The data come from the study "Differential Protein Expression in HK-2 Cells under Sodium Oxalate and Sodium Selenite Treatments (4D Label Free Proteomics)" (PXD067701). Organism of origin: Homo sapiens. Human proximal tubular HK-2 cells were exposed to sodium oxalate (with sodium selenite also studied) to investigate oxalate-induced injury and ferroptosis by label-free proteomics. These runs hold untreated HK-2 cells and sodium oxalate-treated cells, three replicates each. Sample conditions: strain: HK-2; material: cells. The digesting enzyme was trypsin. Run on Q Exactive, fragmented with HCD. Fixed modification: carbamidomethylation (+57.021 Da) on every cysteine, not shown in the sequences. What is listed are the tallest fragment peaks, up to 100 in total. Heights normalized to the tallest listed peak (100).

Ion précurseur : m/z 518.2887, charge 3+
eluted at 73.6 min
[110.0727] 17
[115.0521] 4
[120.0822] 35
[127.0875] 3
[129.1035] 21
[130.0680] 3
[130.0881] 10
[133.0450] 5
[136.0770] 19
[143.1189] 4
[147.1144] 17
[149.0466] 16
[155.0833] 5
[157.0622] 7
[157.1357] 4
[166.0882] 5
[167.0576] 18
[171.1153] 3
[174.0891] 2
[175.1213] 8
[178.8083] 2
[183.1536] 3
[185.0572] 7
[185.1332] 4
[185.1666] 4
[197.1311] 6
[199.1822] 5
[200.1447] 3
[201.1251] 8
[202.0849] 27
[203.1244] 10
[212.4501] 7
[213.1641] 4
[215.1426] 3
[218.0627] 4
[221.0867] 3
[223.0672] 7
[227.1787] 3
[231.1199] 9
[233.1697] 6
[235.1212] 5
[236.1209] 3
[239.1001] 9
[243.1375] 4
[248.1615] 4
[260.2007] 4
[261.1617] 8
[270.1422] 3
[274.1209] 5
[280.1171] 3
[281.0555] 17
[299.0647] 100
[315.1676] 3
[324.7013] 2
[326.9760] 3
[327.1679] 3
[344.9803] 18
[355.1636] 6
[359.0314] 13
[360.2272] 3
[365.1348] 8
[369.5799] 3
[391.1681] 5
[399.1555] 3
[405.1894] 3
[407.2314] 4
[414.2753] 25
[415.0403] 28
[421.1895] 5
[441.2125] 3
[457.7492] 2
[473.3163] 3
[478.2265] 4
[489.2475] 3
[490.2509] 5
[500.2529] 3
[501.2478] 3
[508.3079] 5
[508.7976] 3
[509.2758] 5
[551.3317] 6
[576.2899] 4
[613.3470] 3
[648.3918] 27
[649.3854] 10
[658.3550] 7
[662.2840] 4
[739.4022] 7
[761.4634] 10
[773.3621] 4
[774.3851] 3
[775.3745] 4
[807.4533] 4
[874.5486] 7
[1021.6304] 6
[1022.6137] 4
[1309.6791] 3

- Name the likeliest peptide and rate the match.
  SNLGCFLLPHPGLK, very strong, 99%

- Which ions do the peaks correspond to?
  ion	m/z
y(1) +K	147.1144
y(2) +L	260.2007
y(4) +PG	414.2753
y(5) +H	551.3317
y(6) +P	648.3918
y(6)^2+	324.7013
y(7) +L	761.4634
y(8) +L	874.5486
y(9) +F	1021.6304
b(2) +SN	202.0849
b(3) +L	315.1676
y(1)-H2O	129.1035
y(1)-NH3	130.0881
b(2)-NH3	185.0572
b(4)-NH3	355.1636
a(2)	174.0891
internal-GCF	365.1348
imm. H	110.0727
imm. F	120.0822
imm. C(cam)	133.0450

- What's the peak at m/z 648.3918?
  Ion: y(6). m/z: 648.3918. Corresponds to the last 6 residues (PHPGLK), charge 1+.

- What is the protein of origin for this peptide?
  Atlastin-2 (ATL2, Q8NHH9), residues 289 to 302.

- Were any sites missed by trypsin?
  Count: 0.